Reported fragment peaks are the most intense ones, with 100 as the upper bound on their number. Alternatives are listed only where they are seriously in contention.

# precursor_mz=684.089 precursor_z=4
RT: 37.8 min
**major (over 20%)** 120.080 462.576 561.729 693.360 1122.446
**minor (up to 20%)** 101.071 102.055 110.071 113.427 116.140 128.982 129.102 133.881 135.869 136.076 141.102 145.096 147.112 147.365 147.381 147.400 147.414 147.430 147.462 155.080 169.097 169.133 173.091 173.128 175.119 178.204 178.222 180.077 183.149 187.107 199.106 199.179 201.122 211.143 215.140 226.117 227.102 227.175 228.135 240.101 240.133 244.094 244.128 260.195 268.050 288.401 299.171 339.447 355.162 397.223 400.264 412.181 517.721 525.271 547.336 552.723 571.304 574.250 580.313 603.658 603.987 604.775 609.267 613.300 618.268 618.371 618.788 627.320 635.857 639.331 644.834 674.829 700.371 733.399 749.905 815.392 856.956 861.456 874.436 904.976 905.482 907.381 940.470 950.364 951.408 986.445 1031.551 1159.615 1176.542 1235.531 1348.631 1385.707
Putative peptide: TAM[+15.9949]SSHFTQDLLPEQGIQDAFPKR, 99%
Mods: oxidation on M3 | Matched intensity: 65% | Cleavages seen: 13 of 23 | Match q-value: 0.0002
Peak identities:
mz,ion
101.07,imm Q
102.06,imm E
110.07,imm H
120.08,imm F
145.10,a2
155.08,b2-H2O
173.09,b2
175.12,y1
183.15,int. LP-CO
199.11,int. PE-CO
199.18,int. LL-CO
211.14,int. LP
227.10,int. PE
227.18,int. LL
244.09,int. QD
299.17,int. QGI
355.16,int. PEQ
400.26,y3
412.18,int. PEQG
462.58,y12^3+
525.27,int. PEQGI
547.34,y4
552.72,b10-H2O^2+
561.73,b10^2+
571.30,y10-H2O^2+
580.31,y10^2+
609.27,b11-H2O^2+
618.27,b11^2+
618.37,y5
644.83,y11^2+
693.36,y12^2+
733.40,y6
749.91,y13^2+
861.46,y7
1031.55,y9
1122.45,b10
1159.62,y10
1235.53,b11
1348.63,b12
1385.71,y12

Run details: Recorded for this sample: run type: standard; material: synthetic tryptic peptide pool. The instrument in this experiment was Orbitrap Fusion ETD; ions were fragmented by HCD. Origin: chemical peptide synthesis.